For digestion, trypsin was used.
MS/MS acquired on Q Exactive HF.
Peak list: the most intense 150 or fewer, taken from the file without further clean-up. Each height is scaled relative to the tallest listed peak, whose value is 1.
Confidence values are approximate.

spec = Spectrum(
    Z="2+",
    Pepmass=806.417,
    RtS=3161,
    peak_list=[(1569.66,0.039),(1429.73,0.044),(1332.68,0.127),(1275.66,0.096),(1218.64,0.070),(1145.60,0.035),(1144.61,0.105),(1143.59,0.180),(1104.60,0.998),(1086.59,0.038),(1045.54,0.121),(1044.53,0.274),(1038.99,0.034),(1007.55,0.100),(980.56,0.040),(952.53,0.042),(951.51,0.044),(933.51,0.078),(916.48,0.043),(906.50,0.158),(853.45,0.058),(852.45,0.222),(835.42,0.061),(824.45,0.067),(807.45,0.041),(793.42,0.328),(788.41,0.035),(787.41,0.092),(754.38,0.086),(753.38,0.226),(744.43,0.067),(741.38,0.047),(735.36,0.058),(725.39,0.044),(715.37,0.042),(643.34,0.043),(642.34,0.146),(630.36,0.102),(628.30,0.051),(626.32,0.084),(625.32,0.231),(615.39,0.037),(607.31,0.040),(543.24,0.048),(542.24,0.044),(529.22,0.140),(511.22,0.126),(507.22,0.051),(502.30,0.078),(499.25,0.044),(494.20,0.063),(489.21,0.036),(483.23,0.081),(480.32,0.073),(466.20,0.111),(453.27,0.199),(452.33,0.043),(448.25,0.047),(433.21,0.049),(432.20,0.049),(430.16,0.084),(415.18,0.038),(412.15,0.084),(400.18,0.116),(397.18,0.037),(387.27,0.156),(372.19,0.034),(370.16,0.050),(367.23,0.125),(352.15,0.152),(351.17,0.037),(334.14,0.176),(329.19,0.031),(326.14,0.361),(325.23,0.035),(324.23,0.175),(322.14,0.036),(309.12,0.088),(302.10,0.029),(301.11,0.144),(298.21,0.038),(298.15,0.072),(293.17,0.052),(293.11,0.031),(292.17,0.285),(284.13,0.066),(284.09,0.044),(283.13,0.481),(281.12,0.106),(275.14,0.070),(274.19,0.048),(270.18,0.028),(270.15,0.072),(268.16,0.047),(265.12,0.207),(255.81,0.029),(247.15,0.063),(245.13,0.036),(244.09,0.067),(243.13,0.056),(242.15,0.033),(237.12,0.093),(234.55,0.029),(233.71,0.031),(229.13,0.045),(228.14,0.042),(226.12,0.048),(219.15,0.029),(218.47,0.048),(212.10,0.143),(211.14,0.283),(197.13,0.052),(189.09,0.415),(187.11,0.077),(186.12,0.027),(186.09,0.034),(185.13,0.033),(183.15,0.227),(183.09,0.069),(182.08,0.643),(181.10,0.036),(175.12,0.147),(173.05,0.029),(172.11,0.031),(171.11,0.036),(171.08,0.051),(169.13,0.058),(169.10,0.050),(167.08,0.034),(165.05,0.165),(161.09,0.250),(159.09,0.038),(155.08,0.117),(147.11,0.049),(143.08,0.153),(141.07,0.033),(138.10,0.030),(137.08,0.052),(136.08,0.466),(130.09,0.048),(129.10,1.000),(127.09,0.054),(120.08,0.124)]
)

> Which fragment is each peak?
y1 at 182.08 | y2 at 283.13 | y3 at 370.16 | b2 at 292.17 | b4 at 502.30 | b5 at 615.39 | b6 at 744.43 | b8 at 916.48 | b9 at 1044.53 | b10 at 1143.59 | y2-H2O at 265.12 | y3-H2O at 352.15 | b2-NH3 at 275.14 | b3-NH3 at 372.19 | internal-EGD-H2O at 284.09 | internal-GDQ at 301.11 | internal-EGD at 302.10 | internal-PII at 324.23 | internal-GDQV at 400.18 | internal-EGDQ at 430.16 | internal-KPII at 452.33 | internal-PIIE at 453.27 | internal-PIIEGD at 625.32 | immonium Y at 136.08 | immonium Y isotope at 137.08 | y1 isotope at 183.09 | y2 isotope at 284.13 | b2 isotope at 293.17 | internal-PII isotope at 325.23 | internal-PIIEGD isotope at 626.32 | b9 isotope at 1045.54 | b10 isotope at 1144.61 | b10 2nd isotope at 1145.60

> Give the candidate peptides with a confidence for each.
YKPIIEGDQVVSTY
ID confidence: 0.99

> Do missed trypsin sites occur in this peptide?
Zero.

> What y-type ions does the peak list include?
y1, y2 and y3.

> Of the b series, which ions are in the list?
b2, b4, b5, b6, b8, b9 and b10.